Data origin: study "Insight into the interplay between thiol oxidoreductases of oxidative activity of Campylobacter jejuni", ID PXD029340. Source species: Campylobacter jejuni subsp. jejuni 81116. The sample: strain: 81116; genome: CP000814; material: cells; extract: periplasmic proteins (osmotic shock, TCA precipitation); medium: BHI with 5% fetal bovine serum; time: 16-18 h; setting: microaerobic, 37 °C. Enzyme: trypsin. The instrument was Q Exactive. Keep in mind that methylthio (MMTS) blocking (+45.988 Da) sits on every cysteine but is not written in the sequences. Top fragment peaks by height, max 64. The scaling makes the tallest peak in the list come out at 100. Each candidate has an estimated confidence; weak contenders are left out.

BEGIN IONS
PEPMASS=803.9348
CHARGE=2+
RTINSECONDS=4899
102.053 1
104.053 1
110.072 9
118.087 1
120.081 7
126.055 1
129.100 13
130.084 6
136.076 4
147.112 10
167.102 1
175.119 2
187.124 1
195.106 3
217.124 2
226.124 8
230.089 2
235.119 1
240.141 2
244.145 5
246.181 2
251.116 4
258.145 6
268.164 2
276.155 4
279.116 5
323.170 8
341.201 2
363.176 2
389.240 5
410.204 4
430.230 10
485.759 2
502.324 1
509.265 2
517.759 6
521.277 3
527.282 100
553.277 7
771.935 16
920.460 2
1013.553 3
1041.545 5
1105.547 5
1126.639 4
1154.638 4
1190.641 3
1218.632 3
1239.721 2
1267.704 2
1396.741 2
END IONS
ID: IM(ox)RPSATFNAILEK
Estimated probability: 50%
Alternatives: IM(ox)RPSATFNAIIEK [50%]
The sequence fits with Ile and with Leu.
Fragment ions for the leading candidate: y1 = 147.112; y2 = 276.155; y3 = 389.240; y4 = 502.324; y11 = 1190.641; b8 = 920.460; b9(2+) = 517.759; b10 = 1105.547; b10(2+) = 553.277; b11 = 1218.632; y1-NH3 = 130.084; y2-H2O = 258.145; b10-CH4SO = 1041.545; b11-CH4SO = 1154.638; precursor-CH4SO(2+) = 771.935; immonium M = 104.053; immonium F = 120.081